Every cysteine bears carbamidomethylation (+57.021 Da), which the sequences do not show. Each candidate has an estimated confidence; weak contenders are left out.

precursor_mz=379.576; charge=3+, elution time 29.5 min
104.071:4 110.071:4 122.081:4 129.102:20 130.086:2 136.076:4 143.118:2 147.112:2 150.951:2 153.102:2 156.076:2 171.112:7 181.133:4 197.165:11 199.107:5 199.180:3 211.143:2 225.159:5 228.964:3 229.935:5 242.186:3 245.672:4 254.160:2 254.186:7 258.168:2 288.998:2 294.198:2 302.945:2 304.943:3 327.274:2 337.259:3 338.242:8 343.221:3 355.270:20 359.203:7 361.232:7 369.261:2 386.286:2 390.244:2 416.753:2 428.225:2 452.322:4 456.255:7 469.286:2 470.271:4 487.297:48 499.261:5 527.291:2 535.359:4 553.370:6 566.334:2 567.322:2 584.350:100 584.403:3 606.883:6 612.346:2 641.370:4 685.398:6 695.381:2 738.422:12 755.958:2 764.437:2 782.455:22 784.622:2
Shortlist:
1) KIIPTPPRSK - 99%
Modified residues: none
Calculated mass: 1135.7077 Da
Matched intensity: 66%
Cleavages seen: 7 of 9
Source protein: Membrane-bound transcription factor site-1 protease (MBTPS1, Q14703)
Protein positions: 612-621
Protein's organism: Homo sapiens
Precursor neutral mass: 1135.706 Da
Fragment annotation:
104.071 4 unknown
110.071 4 unknown
122.081 4 unknown
129.102 20 y1-H2O
130.086 2 y1-NH3
136.076 4 unknown
143.118 2 unknown
147.112 2 y1
150.951 2 unknown
153.102 2 unknown
156.076 2 unknown
171.112 7 PT-CO internal
181.133 4 unknown
197.165 11 unknown
199.107 5 PT internal
199.180 3 unknown
211.143 2 IP internal
225.159 5 b2-NH3
228.964 3 unknown
229.935 5 unknown
242.186 3 b2
245.672 4 unknown
254.160 2 PR internal
254.186 7 unknown
258.168 2 unknown
288.998 2 unknown
294.198 2 unknown
302.945 2 unknown
304.943 3 unknown
327.274 2 a3
337.259 3 b3-H2O
338.242 8 b3-NH3
343.221 3 unknown
355.270 20 b3
359.203 7 unknown
361.232 7 unknown
369.261 2 unknown
386.286 2 unknown
390.244 2 y3
416.753 2 unknown
428.225 2 unknown
452.322 4 b4
456.255 7 unknown
469.286 2 y4-H2O
470.271 4 y4-NH3
487.297 48 y4
499.261 5 unknown
527.291 2 unknown
535.359 4 b5-H2O
553.370 6 b5
566.334 2 y5-H2O
567.322 2 y5-NH3
584.350 100 y5
584.403 3 unknown
606.883 6 unknown
612.346 2 unknown
641.370 4 unknown
685.398 6 y6
695.381 2 unknown
738.422 12 unknown
755.958 2 unknown
764.437 2 y7-H2O
782.455 22 y7
784.622 2 unknown

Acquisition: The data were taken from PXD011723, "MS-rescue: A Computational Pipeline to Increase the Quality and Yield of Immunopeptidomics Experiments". The material is from Homo sapiens. The peptides under study were measured in the absence of a protease digestion step. Instrument for these spectra: Orbitrap Fusion Lumos.